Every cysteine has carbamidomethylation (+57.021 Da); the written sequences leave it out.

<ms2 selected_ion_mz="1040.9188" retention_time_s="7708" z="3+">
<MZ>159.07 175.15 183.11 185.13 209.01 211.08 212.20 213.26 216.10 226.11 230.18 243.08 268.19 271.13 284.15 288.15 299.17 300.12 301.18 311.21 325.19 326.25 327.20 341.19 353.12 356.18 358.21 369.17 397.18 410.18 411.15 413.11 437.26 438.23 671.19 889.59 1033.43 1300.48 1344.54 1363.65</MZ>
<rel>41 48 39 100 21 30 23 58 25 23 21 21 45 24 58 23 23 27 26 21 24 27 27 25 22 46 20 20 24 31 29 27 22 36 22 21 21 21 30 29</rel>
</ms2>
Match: GTNTVIVLPIGIGQLGKDTPINWTTKVER [uncertain, 60%]; or anything else [uncertain, 40%]
Precursor neutral mass: 3119.735 Da
Matched peaks: 159.07: imm. W; 175.15: y1; 356.18: b4-H2O; 1033.43: y8; 1344.54: y11; 1363.65: b14

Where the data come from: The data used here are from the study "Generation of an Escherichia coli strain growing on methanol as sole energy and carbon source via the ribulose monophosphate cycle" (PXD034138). The sample was prepared from Escherichia coli. Conditions of this sample: material: cells. Digested with trypsin. For these measurements the instrument was Orbitrap Fusion Lumos. MS2 resolution: low (0.5 m/z tolerance).